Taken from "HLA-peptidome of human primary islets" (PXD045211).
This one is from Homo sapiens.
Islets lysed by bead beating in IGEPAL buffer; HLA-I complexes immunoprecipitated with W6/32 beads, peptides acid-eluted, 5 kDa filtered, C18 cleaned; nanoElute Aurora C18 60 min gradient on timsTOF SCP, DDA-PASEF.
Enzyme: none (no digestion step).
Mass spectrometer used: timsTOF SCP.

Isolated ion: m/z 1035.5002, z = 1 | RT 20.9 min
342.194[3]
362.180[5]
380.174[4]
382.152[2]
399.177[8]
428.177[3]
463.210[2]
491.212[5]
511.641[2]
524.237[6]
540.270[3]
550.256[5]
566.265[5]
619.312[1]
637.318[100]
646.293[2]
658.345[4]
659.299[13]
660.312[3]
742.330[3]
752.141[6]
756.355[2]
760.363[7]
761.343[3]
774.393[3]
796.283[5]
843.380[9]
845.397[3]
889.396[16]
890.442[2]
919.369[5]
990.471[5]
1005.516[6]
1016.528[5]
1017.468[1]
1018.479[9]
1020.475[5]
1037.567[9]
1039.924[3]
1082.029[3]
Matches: {"FNHPYTEK": "secure"}
Mods: none | Chemical formula: C48H66N12O14 | Calculated monoisotopic mass: 1034.4821 Da | Mass error: +10.4 ppm | Explained intensity: 63% | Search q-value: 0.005 | From protein: Kelch domain-containing protein 2 (KLHDC2, Q9Y2U9) | Position in protein: 310-317 | Organism: Homo sapiens | Order not shown by the fragments: F1-N2
What each peak is:
internal PYT 362.180
b(3) 399.177
internal PYTE 491.212
y(4) 540.270
y(5)-18 619.312
y(5) 637.318
b(5) 659.299
b(5) M+1 660.312
b(6)-18 742.330
y(6)-18 756.355
b(6) 760.363
y(6) 774.393
b(7) 889.396
prec-18 1017.468
prec-17 1018.479